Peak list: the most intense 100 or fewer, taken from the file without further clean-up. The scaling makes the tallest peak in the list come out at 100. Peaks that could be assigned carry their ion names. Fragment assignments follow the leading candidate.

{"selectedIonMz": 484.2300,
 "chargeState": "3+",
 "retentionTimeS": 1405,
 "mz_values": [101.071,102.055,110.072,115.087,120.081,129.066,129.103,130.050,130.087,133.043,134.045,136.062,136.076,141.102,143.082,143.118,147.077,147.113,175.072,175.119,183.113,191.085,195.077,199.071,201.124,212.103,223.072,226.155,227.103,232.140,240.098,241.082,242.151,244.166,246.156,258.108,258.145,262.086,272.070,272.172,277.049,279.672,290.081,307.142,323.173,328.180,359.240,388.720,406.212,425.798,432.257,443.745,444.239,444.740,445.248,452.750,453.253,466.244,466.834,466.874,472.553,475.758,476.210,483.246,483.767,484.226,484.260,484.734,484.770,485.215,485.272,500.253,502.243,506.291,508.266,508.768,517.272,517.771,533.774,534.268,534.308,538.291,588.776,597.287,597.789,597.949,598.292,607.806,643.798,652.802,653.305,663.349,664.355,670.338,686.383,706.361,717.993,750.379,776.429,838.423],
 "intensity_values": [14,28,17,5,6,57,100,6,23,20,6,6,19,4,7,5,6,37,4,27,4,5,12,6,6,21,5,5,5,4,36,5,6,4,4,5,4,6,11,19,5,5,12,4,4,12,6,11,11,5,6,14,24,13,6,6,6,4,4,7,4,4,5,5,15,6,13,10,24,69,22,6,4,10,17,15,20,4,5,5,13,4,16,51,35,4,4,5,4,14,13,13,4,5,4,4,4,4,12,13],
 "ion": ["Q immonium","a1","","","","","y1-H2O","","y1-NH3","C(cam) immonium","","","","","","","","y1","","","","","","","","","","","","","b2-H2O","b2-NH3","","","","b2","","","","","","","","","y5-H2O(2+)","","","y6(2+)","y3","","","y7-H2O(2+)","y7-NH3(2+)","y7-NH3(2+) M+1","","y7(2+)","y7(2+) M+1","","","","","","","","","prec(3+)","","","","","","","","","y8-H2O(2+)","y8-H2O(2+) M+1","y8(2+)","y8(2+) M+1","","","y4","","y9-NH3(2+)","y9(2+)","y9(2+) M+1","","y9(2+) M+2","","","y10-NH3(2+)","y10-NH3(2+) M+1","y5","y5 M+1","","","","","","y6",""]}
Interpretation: EQC[+57.0215]EQLEKC[+57.0215]VK
Confidence: 90%
PTMs: carbamidomethylation on C3 and carbamidomethylation on C9 | Formula: C58H99N17O22S2 | Precursor error: +6.2 ppm | Bonds covered: 8 of 10 | Residues the ladder does not order: E1-Q2, C9-V10

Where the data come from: The sample derives from Homo sapiens. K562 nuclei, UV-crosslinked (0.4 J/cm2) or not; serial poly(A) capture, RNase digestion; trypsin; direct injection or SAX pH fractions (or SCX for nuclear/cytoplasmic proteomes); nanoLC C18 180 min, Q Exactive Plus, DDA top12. Sample details: strain: K562; material: nuclear fraction; extract: total protein; method: nanoLC-MS/MS Q Exactive Plus, data-dependent. Enzyme: trypsin. Fragmentation technique: HCD.